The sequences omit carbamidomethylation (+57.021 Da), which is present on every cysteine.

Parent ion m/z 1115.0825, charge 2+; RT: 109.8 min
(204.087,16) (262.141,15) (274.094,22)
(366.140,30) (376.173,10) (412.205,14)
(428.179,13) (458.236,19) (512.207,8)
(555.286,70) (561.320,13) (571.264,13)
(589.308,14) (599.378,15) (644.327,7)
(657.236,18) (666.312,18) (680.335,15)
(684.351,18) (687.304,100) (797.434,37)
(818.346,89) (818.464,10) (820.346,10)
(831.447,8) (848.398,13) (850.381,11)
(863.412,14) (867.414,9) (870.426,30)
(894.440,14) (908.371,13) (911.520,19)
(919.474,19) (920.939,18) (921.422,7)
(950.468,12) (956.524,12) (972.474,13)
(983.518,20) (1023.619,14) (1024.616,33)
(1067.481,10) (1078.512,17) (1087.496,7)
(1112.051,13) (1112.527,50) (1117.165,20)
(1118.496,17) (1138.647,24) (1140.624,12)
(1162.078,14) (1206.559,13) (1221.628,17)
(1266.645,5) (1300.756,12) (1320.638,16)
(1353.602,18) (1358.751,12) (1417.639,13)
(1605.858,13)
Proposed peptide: [Acetyl]-AQSLELLLIQFLMPDNDAR
Certainty: fairly confident, 90%
Modified residues: acetylation on the N-terminus | Molecular formula: C99H161N25O31S | Error: -0.3 ppm | Intensity explained: 26% | Backbone bonds with an ion: 7 of 18 | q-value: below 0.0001
Matched peaks:
- y_6, 687.304
- y_7, 818.346
- b_7, 797.434
- b_6, 684.351
- y_9, 1078.512
- b_9, 1023.619
- y_10, 1206.559
- b_5, 571.264

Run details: organism=Arabidopsis thaliana. Protein cleavage by trypsin. Mass spectrometer used: maXis.